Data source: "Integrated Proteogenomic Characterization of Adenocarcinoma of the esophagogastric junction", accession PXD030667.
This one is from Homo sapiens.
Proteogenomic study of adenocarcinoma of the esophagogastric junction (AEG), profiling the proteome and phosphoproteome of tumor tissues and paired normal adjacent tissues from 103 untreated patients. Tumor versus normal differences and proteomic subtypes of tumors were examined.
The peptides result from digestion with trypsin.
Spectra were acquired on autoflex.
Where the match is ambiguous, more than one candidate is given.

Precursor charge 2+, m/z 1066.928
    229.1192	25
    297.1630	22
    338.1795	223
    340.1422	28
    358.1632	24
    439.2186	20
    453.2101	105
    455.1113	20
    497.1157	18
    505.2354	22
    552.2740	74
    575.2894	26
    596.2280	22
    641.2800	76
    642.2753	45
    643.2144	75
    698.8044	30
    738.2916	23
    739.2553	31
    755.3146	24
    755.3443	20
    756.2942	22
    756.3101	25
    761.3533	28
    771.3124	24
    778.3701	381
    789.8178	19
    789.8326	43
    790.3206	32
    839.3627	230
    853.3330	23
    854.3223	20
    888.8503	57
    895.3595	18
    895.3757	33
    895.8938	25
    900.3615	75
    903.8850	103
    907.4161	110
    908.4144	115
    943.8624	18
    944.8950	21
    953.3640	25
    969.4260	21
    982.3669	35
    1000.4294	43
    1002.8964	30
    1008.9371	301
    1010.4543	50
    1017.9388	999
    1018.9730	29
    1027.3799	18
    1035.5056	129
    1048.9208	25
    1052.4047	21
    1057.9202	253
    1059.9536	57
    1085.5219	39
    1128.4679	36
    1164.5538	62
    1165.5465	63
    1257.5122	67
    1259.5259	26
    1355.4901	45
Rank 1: EVEVS[Phospho]DDDEKEPEVDYR (99%)
Modifications: phosphorylation on S5
Formula: C85H130N21O41P
Cleavages seen: 11 of 16
From protein: Myosin light chain kinase, smooth muscle (MYLK, Q15746)
Location: 1434-1450
Organism: Homo sapiens
Peptide ends: one end was not made by the enzyme
Residues the ladder does not order: E1-V2, V4-S5, P12-E13, Y16-R17
Peak assignments: {"229.1192": "b2", "338.1795": "y2", "358.1632": "b3", "439.2186": "b4-H2O", "453.2101": "y3", "552.2740": "y4", "641.2800": "b6-H3PO4", "739.2553": "b6", "755.3146": "y12²⁺", "756.3101": "b7-H3PO4", "761.3533": "y6-NH3", "778.3701": "y6", "789.8326": "y13-H3PO4²⁺", "839.3627": "y14-H3PO4²⁺", "903.8850": "y15-H3PO4²⁺", "907.4161": "y7", "908.4144": "y7+i", "943.8624": "y15-H2O²⁺", "1017.9388": "p-H3PO4²⁺", "1035.5056": "y8", "1057.9202": "p-H2O²⁺", "1128.4679": "b10-H3PO4", "1164.5538": "y9", "1257.5122": "b11-H3PO4", "1355.4901": "b11"}